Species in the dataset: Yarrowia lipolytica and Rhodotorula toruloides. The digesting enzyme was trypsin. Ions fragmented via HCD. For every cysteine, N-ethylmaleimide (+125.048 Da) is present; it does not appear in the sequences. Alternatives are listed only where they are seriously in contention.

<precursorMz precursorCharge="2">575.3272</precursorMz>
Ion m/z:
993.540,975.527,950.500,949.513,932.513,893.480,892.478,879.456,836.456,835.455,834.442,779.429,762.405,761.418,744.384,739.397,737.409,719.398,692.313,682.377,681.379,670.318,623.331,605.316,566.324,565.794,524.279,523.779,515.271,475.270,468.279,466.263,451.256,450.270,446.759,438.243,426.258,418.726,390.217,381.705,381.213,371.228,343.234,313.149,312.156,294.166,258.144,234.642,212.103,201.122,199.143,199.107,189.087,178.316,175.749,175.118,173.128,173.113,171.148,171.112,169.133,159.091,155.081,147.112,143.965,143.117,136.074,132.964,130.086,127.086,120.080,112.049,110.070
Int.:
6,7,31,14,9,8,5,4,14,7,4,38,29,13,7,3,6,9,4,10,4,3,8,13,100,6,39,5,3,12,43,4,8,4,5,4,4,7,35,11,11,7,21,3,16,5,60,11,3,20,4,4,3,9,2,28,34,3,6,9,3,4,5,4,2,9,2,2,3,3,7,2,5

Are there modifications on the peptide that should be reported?
None to report.

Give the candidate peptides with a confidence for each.
SIGIPVDHRR
Chance of being right: 99%

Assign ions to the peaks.
H immonium 110.070; internal-IG-CO 143.117; internal-IG 171.112; a2 173.128; y1 175.118; b2 201.122; b3 258.144; internal-HR 294.166; internal-PVD 312.156; a4 343.234; b4 371.228; y6-H2O++ 381.213; y6-NH3++ 381.705; y6++ 390.217; y7-NH3++ 438.243; y7++ 446.759; b5-H2O 450.270; y3-NH3 451.256; y8-H2O++ 466.263; b5 468.279; y8++ 475.270; precursor-H2O++ 566.324; internal-PVDHR 605.316; b7 682.377; y6-H2O 761.418; y6-NH3 762.405; y6 779.429; y8-NH3 932.513; b9 975.527

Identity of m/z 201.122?
The ion observed at m/z 201.122 is b2. It represents the first 2 residues (SI), charge 1+.